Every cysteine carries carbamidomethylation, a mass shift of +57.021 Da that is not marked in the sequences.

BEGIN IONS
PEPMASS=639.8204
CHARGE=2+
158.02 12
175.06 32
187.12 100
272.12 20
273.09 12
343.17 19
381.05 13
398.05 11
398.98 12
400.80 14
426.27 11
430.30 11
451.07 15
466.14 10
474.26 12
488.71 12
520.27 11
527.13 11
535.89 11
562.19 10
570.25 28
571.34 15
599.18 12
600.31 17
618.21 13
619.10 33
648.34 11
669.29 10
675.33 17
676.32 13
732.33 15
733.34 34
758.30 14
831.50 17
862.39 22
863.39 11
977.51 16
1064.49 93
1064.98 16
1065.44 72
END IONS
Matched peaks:
m/z 175.06: y1 +R
m/z 272.12: y2 +P
m/z 343.17: y3 +A
m/z 570.25: y5 +QV
m/z 733.34: y6 +Y
m/z 862.39: y7 +E
m/z 977.51: y8 +D
m/z 1064.49: y9 +S
m/z 158.02: y1-NH3
m/z 187.12: a2
m/z 863.39: y7 isotope
Rank 1: TISDEYQVAPR
Match probability: 0.99
Modifications: none
Theoretical neutral mass: 1277.6252 Da
Precursor mass error: +0.8 ppm
Bond coverage: 8 of 10
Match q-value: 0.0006
Protein match: Peptidase S8 and S53, subtilisin, kexin, sedolisin (Tery_2196, Q112Z9)
Location: 52-62
Protein's organism: Trichodesmium erythraeum
Measured neutral mass: 1277.626 Da
Order taken from the database: T1-I2, Q7-V8

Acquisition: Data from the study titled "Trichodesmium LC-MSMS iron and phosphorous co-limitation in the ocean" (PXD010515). This one is from Trichodesmium erythraeum IMS101. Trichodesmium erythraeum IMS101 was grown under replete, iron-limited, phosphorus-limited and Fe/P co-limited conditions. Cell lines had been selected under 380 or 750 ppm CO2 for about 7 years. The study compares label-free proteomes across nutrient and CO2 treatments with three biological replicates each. The sample: strain: IMS101. The protease used was trypsin. What were the spectra measured on? Orbitrap Fusion. Low-resolution MS/MS; allow 0.5 m/z on fragment masses.